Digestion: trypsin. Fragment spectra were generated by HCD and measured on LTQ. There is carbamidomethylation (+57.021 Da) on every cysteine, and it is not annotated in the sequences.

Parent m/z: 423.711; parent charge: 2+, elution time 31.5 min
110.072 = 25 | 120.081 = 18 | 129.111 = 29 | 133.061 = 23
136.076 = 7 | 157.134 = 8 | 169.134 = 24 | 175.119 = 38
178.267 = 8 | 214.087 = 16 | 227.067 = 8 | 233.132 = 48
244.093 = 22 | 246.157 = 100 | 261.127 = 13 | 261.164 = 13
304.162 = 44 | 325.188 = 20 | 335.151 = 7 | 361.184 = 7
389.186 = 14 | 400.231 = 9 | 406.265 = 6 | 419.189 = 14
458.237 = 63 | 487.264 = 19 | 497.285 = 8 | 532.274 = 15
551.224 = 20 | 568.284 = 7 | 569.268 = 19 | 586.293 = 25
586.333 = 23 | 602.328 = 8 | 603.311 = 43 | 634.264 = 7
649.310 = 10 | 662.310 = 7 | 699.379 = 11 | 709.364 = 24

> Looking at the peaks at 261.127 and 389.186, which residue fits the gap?
Between the peaks lies a gap of 128.059, matching glutamine (Q), for which the residue mass is 128.059.

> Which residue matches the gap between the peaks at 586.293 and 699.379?
The interval measures 113.086 and matches leucine or isoleucine (L/I), residue mass 113.084.

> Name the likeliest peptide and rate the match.
M(+15.99)LQPDAR
Estimated confidence: 99%

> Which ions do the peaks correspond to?
175.119 y1, 233.132 a2, 246.157 y2, 261.127 b2, 325.188 b3-CH4SO, 361.184 y3, 389.186 b3, 458.237 y4, 568.284 y5-H2O, 569.268 y5-NH3, 586.293 y5, 699.379 y6

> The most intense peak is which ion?
Assignment for m/z 246.157: y2, i.e. the last 2 residues (AR), charge 1+.

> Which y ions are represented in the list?
y1, y2, y3, y4, y5 and y6.

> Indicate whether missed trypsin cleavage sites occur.
Missed sites: 0.

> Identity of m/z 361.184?
The ion y3 accounts for m/z 361.184: the last 3 residues (DAR), charge 1+.